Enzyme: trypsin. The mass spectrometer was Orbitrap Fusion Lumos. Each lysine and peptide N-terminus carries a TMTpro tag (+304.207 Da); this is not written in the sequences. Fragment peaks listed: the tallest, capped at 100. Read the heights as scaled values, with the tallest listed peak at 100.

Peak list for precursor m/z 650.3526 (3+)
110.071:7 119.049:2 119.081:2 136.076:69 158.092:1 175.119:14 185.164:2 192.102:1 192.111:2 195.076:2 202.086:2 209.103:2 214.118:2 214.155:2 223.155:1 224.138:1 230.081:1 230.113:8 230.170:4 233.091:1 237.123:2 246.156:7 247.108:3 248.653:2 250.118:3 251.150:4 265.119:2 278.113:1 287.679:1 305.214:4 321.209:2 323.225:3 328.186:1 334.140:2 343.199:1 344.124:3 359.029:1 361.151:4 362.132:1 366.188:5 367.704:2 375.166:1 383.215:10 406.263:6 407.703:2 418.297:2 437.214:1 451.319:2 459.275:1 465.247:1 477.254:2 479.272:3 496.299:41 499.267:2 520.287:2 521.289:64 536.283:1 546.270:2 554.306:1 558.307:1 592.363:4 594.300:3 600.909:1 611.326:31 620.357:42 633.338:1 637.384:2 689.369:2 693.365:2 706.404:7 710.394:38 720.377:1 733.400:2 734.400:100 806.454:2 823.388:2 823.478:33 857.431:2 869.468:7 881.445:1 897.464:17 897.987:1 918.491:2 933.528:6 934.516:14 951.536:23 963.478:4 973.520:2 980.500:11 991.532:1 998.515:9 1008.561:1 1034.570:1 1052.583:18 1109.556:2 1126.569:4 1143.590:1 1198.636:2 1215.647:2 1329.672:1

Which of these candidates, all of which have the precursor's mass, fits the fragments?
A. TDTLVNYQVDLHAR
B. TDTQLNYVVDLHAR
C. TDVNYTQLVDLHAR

Choice C, TDVNYTQLVDLHAR. The matched b and y ions number 10 for A, 10 for B and 19 for C.

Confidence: confident
Peak identities:
y1 175.12
y2 246.16
y3 383.22
y3^2 192.11
y4 496.30
y4^2 248.65
y5 611.33
y6 710.39
y7 823.48
y8 951.54
y9 1052.58
y10 1215.65
b1 406.26
b2 521.29
b3 620.36
b4 734.40
b5 897.46
b6 998.52
b7 1126.57
y1-NH3 158.09
y3-NH3 366.19
y4-NH3 479.27
y5-NH3 594.30
y6-NH3 693.37
y7-NH3 806.45
y8-H2O 933.53
y8-NH3 934.52
y9-H2O 1034.57
b6-H2O 980.50
a3 592.36
a4 706.40
a5 869.47
int(HA) 209.10
int(VN) 214.12
int(LH-CO) 223.16
int(TQ) 230.11
int(YT-CO) 237.12
int(YT-H2O) 247.11
int(NY-CO) 250.12
int(LH) 251.15
int(YT) 265.12
int(NY) 278.11
int(LVD) 328.19
int(TQL) 343.20
int(DLHA) 437.21
int(VDLH) 465.25
immonium H 110.07
immonium Y 136.08
cleaved tag 305.21